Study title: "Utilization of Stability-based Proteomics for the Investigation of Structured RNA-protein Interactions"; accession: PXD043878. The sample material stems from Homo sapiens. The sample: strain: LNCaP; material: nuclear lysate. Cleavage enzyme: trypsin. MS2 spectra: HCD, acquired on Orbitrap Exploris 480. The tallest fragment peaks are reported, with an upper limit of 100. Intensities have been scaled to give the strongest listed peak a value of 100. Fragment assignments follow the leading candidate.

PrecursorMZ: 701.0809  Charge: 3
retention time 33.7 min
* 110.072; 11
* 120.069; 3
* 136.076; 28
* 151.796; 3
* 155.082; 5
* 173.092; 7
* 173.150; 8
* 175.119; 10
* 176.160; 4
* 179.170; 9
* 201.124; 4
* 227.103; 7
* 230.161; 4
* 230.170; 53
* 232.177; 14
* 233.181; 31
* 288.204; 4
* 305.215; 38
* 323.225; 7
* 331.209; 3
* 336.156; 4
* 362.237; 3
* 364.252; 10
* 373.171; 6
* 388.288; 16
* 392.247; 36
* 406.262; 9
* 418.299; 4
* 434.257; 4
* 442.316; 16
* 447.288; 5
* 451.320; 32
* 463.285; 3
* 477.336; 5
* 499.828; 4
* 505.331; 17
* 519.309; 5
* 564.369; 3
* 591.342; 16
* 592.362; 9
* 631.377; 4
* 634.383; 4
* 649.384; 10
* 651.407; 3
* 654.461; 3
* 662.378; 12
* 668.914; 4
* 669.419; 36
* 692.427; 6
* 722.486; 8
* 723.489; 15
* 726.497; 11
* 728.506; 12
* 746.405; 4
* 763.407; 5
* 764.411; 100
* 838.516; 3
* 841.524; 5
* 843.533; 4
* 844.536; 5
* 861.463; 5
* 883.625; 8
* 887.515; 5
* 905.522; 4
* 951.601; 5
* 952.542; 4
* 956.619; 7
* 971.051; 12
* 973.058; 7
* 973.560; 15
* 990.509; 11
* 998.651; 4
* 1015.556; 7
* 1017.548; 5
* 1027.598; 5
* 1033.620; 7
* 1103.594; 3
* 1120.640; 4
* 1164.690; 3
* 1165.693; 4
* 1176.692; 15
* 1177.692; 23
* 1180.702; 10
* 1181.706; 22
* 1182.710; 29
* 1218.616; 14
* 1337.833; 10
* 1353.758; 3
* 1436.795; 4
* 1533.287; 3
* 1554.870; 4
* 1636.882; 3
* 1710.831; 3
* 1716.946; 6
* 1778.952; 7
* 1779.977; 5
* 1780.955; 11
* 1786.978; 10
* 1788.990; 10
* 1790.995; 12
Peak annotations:
b5	764.411
intact tag	305.215
b1	392.247
y6²⁺	669.419
y1	451.320
b2	505.331
y2²⁺	442.316
b9	1218.616
b7	990.509
y6	1337.833
a1	364.252
b4	649.384
b3	592.362
y2	883.625
int(ISGD)	373.171
a2	477.336
int(PEIDK(+304.21))	887.515
b6	861.463
y3²⁺	499.828
b5-H2O	746.405
y3	998.651
b4-H2O	631.377
b8	1103.594
a3	564.369
Matches:
1. (+304.21)-SISGDPEIDK(+304.21)K(+304.21) [very strong]
Monoisotopic mass: 2100.2248 Da; Error: -1.9 ppm; Bonds covered: 10 of 10; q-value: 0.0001; Protein's organism: Homo sapiens; Peptide ends: one end was not made by the enzyme